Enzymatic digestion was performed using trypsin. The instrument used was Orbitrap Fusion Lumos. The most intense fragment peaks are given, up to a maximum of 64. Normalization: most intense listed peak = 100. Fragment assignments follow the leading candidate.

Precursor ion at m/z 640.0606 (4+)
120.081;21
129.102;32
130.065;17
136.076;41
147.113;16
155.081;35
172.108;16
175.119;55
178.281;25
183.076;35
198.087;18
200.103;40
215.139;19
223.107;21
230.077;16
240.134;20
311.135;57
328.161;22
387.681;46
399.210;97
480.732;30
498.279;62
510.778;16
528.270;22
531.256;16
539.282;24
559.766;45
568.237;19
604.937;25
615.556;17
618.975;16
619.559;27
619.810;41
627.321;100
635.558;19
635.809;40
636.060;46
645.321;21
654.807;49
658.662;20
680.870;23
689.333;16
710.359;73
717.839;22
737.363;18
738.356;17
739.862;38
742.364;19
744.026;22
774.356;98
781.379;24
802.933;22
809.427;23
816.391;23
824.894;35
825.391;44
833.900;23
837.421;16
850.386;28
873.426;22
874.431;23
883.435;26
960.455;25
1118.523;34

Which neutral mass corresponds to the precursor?
Applying (m/z − 1.00728) × 4 yields 2556.213 Da.

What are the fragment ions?
175.119 y1 | 399.210 y3 | 498.279 y4 | 627.321 y5 | 774.356 y6 | 387.681 y6^2+ | 873.426 y7 | 960.455 y8 | 480.732 y8^2+ | 531.256 y9^2+ | 1118.523 y10 | 559.766 y10^2+ | 744.026 y19^3+ | 200.103 b2 | 328.161 b3 | 710.359 y6-CH4SO | 809.427 y7-CH4SO | 183.076 b2-NH3 | 311.135 b3-NH3 | 568.237 b5-NH3 | 837.421 b7-NH3 | 654.807 b11-H2O^2+ | 739.862 b13-H2O^2+ | 833.900 b15-H2O^2+ | 883.435 b16-H2O^2+ | 172.108 a2 | 635.558 prec-H2O^4+ | 635.809 prec-NH3^4+ | 636.060 prec-NH3^4+ iso1 | 874.431 y7 iso1

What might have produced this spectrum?
QAQQELRDWNGLGTSVM(ox)EVSHR (99%)

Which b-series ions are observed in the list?
b2 and b3.